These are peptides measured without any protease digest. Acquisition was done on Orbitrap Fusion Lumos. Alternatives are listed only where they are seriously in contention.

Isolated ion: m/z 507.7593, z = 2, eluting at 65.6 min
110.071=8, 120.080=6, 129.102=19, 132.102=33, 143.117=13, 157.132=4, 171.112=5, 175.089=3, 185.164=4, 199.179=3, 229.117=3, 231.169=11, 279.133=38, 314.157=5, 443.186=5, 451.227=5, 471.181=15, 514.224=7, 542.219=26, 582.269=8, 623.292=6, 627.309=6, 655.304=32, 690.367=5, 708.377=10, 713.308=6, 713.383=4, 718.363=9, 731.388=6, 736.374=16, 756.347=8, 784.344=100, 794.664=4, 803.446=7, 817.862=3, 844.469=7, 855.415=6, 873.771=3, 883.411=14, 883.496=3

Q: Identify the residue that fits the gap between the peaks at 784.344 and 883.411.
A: Delta = 99.067; match: valine (V) (residue mass 99.068).

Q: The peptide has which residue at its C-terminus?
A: Leucine or isoleucine, written L/I.

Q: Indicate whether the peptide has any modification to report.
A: No, there is none to report.

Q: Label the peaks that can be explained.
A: 132.102 y1 +L | 231.169 y2 +V | 471.181 b4 | 542.219 b5 +A | 655.304 b6 +L | 784.344 b7 +E | 883.411 b8 +V | 175.089 a2 | 443.186 a4 | 514.224 a5 | 627.309 a6 | 756.347 a7 | 855.415 a8 | 229.117 int EV | 451.227 int HALE | 110.071 immonium H

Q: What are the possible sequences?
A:
* AMMHALEVL (0.99)

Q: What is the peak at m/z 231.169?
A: Identity of m/z 231.169: y2 - the last 2 residues (VL), charge 1+.